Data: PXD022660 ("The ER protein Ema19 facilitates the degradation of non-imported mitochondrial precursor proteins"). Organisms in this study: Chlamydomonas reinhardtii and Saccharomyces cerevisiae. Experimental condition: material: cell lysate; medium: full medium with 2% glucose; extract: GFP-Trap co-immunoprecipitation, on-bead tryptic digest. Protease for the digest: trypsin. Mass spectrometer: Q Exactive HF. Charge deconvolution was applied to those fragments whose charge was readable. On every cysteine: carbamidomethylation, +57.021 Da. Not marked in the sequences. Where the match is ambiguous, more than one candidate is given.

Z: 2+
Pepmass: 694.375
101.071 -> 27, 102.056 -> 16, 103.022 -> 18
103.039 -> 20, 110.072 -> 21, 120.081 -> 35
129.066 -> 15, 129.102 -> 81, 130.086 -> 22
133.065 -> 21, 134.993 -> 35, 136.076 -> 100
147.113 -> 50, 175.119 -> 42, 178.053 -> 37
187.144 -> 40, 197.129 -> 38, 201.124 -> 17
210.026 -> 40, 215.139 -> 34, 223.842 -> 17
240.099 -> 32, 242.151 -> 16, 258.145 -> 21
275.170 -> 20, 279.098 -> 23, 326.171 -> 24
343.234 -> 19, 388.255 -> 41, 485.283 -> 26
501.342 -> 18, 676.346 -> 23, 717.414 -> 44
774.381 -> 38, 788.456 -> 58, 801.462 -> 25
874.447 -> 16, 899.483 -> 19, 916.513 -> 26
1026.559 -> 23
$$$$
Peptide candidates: {"LTEQQASEILQK": "99%"}
Theoretical neutral mass: 1386.7355 Da | Intensity explained: 49% | Cleavages seen: 8 of 11 | From protein: Helicase SEN1 (SEN1, Q00416) | Protein positions: 897-908 | Protein's organism: Saccharomyces cerevisiae
Marked peaks: immonium Q = 101.071; immonium E = 102.056; y1-H2O = 129.102; y1-NH3 = 130.086; y1 = 147.113; a2 = 187.144; b2-H2O = 197.129; b2 = 215.139; y2-NH3 = 258.145; y2 = 275.170; b3-H2O = 326.171; y3 = 388.255; y4 = 501.342; y6 = 717.414; y7 = 788.456; y8-NH3 = 899.483; y8 = 916.513; y9-H2O = 1026.559